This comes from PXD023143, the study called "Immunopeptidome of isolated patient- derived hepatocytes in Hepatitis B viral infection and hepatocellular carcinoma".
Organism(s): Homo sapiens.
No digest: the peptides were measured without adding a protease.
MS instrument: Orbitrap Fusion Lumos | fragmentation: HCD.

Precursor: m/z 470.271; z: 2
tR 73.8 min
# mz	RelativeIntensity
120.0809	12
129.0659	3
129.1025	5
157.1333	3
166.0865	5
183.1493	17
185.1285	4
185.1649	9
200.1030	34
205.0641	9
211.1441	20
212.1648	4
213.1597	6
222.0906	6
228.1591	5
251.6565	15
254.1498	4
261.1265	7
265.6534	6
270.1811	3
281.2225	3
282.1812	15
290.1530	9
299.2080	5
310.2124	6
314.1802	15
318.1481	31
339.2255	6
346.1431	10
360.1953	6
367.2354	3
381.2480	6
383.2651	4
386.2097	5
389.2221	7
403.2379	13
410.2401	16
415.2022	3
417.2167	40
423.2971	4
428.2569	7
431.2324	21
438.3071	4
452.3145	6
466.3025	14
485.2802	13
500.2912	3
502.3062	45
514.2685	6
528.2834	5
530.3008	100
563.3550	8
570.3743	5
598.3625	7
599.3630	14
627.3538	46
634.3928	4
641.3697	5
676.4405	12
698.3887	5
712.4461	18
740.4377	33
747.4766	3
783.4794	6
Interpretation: QALPLMVPA
Match confidence: less likely
Lower-ranked matches: AGLAPLPFPG - less likely
Measured neutral mass: 938.527 Da
Fragment assignments under the best match: {"200.1030": "b2", "282.1812": "int ALP", "410.2401": "b4", "417.2167": "y4", "530.3008": "y5", "627.3538": "y6", "740.4377": "y7"}